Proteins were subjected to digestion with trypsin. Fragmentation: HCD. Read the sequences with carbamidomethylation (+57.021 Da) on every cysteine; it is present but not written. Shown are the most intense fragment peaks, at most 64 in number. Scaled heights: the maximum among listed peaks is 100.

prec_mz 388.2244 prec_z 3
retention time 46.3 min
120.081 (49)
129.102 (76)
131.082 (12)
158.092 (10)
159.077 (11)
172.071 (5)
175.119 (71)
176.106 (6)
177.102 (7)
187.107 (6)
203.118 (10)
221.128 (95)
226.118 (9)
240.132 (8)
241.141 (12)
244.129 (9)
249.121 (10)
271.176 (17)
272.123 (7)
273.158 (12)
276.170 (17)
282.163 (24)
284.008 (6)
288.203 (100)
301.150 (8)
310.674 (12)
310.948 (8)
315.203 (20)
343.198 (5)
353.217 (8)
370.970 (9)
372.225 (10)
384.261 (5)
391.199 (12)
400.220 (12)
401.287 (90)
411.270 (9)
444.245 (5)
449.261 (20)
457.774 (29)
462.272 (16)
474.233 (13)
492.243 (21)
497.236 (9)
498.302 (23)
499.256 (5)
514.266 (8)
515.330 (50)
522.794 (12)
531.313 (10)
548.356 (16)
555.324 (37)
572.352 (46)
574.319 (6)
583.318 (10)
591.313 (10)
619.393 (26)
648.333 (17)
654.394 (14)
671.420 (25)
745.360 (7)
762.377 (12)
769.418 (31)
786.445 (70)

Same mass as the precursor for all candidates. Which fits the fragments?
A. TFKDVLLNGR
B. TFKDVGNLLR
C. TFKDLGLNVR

B = TFKDVGNLLR. Totals of matched b and y ions: 9 for A, 14 for B and 7 for C.

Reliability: near certain
Fragment assignments:
ion	m/z
immonium F	120.081
y1-NH3	158.092
internal-GN	172.071
y1	175.119
a2	221.128
internal-KD	244.129
b2	249.121
y2-NH3	271.176
internal-DVG	272.123
internal-FK	276.170
y2	288.203
internal-KDV	343.198
y3-NH3	384.261
internal-FKD	391.199
internal-KDVG	400.220
y3	401.287
y8-NH3++	449.261
y8++	457.774
b4-H2O	474.233
b4	492.243
y4-NH3	498.302
y4	515.330
y9-NH3++	522.794
y9++	531.313
y5-NH3	555.324
y5	572.352
b5	591.313
b6	648.333
y6-NH3	654.394
y6	671.420
b7	762.377
y7-NH3	769.418
y7	786.445